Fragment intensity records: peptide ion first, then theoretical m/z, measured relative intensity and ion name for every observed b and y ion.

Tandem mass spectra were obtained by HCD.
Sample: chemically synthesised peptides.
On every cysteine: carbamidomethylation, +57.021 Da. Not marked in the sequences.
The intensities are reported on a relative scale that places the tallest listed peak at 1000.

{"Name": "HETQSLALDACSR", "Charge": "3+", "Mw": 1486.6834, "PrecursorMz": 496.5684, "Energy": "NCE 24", "msms": [[175.119, 20, "y1"], [211.594, 6, "y3 2+"], [247.113, 12, "y4 2+"], [248.611, 16, "b4 2+"], [262.151, 38, "y2"], [267.109, 42, "b2"], [292.127, 85, "b5 2+"], [304.626, 34, "y5 2+"], [348.669, 175, "b6 2+"], [361.169, 153, "y6 2+"], [368.156, 13, "b3"], [384.188, 212, "b7 2+"], [396.687, 38, "y7 2+"], [422.182, 147, "y3"], [440.730, 26, "b8 2+"], [493.219, 374, "y4"], [496.215, 107, "b4"], [496.745, 15, "y9 2+"], [498.243, 10, "b9 2+"], [583.247, 457, "b5"], [608.246, 1000, "y5"], [696.331, 311, "b6"], [721.330, 504, "y6"], [767.368, 600, "b7"], [792.367, 481, "y7"], [880.452, 27, "b8"], [905.451, 11, "y8"], [992.483, 11, "y9"], [995.479, 12, "b9"]]}

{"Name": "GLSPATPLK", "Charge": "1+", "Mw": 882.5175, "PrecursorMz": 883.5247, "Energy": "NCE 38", "msms": [[147.113, 436, "y1"], [171.113, 171, "b2"], [258.145, 118, "b3"], [260.197, 350, "y2"], [355.198, 56, "b4"], [357.250, 1000, "y3"], [426.235, 51, "b5"], [458.297, 168, "y4"], [527.282, 45, "b6"], [529.334, 24, "y5"], [624.335, 32, "b7"], [626.387, 146, "y6"], [713.419, 41, "y7"], [737.419, 15, "b8"]]}

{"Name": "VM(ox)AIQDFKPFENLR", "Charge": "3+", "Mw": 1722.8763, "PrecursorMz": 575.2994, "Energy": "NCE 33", "msms": [[175.119, 39, "y1"], [247.111, 164, "b2"], [288.203, 10, "y2"], [318.148, 145, "b3"], [388.208, 166, "y6 2+"], [402.246, 49, "y3"], [431.232, 30, "b4"], [452.256, 55, "y7 2+"], [525.790, 60, "y8 2+"], [531.289, 58, "y4"], [559.291, 8, "b5"], [583.304, 35, "y9 2+"], [647.333, 153, "y10 2+"], [674.318, 26, "b6"], [678.357, 86, "y5"], [703.875, 140, "y11 2+"], [739.394, 443, "y12 2+"], [775.410, 1000, "y6"], [812.911, 153, "y13 2+"], [821.386, 7, "b7"], [903.505, 106, "y7"], [1050.573, 84, "y8"], [1165.600, 84, "y9"], [1293.659, 52, "y10"]]}

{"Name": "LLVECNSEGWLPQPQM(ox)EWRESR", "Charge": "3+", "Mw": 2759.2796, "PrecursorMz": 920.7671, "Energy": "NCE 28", "msms": [[175.119, 114, "y1"], [227.175, 940, "b2"], [262.151, 107, "y2"], [326.244, 214, "b3"], [367.191, 75, "y5 2+"], [455.286, 88, "b4"], [617.785, 411, "y9 2+"], [729.360, 78, "b6"], [730.341, 1000, "y11 2+"], [786.883, 487, "y12 2+"], [908.433, 511, "y14 2+"], [1016.471, 382, "y16 2+"], [1073.492, 438, "y17 2+"], [1153.507, 531, "y18 2+"], [1218.029, 614, "y19 2+"], [1267.563, 637, "y20 2+"]]}